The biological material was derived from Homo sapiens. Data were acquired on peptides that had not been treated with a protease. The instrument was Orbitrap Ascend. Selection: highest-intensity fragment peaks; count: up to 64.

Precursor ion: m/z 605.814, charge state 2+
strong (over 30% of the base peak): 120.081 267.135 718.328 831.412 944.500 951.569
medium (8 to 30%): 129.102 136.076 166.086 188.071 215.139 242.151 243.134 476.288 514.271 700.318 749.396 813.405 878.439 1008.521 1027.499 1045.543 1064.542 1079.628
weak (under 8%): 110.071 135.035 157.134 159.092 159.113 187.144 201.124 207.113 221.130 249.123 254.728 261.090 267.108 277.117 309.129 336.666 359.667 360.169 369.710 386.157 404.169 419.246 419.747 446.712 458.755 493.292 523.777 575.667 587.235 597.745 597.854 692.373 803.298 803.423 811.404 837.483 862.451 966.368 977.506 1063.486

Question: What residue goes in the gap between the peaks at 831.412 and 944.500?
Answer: The interval measures 113.088 and matches leucine or isoleucine (L/I), residue mass 113.084.

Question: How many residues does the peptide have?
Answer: 10 residues long.

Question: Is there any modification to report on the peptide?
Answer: No, none to report.

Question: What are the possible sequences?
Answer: EHHSNILLTF (prob. 99%)

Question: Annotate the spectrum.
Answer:
  831.412 b7
  944.500 b8
  718.328 b6
  120.081 imm F
  267.135 y2
  166.086 y1
  813.405 b7-H2O
  1045.543 b9
  215.139 internal LT
  700.318 b6-H2O
  514.271 b9-H2O^2
  267.108 b2
  404.169 b3
  587.235 b5-H2O
  386.157 b3-H2O
  249.123 y2-H2O
  187.144 internal LT-CO
  359.667 b6^2
  110.071 imm H

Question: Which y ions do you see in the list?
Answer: y1 and y2.

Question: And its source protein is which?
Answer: Nesprin-2 (SYNE2, Q8WXH0), residues 438 to 447.

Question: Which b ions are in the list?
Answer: b2, b3, b6, b7, b8 and b9.